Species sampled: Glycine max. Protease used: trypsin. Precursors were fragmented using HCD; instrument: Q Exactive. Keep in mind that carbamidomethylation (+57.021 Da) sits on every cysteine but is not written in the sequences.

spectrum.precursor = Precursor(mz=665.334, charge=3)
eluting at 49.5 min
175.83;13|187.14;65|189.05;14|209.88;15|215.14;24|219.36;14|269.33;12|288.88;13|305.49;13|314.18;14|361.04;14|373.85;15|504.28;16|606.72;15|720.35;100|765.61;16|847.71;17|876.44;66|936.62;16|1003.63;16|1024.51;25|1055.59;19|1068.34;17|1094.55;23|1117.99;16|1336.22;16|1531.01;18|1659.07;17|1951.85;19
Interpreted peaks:
504.28 y4
720.35 y6
876.44 y8
1094.55 y10
215.14 b2
187.14 a2
ID: TLMGPELSAAFGVSEDTLR (confidence 0.90)
PTMs: none
Elemental formula: C86H140N22O30S
Matched intensity: 45%
Backbone bonds with an ion: 5 of 18
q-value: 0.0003
Observed mass: 1992.980 Da
Order not fixed by the main ion series: T1-L2, M3-A9, A10-F11, G12-V13, S14-E15, D16-R19